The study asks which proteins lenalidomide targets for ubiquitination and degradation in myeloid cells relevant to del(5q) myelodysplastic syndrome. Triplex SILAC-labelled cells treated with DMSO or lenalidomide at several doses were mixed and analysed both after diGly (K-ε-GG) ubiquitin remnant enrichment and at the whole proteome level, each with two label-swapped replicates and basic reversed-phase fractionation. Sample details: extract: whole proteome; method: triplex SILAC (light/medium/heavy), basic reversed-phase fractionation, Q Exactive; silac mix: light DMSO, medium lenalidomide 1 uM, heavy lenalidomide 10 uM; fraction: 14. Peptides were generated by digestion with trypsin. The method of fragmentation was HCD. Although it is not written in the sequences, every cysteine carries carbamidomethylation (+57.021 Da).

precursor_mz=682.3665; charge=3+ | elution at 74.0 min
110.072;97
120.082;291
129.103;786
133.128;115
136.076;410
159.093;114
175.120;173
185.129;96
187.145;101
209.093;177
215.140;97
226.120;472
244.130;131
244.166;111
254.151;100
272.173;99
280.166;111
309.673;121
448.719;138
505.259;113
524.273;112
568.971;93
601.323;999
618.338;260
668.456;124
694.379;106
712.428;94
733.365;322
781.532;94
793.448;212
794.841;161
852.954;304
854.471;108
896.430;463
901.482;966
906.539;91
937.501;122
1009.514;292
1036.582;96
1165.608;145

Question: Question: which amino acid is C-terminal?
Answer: That is arginine (R).

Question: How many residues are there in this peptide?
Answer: Number of residues: 17.

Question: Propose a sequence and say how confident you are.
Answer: DKPPLTDLGVLYDWKER
Certainty: 0.99
Runners-up: -

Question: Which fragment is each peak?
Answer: 136.076 immonium Y; 159.093 immonium W; 175.120 y1; 187.145 internal LT-28; 215.140 internal LT; 226.120 b2-18; 244.130 b2; 309.673 y4^2; 448.719 y6^2; 505.259 y7^2; 524.273 internal PPLTD; 568.971 y14^3; 601.323 y15^3; 618.338 y4; 733.365 y5; 852.954 y14^2; 896.430 y6; 901.482 y15^2; 937.501 b9; 1009.514 y7; 1165.608 y9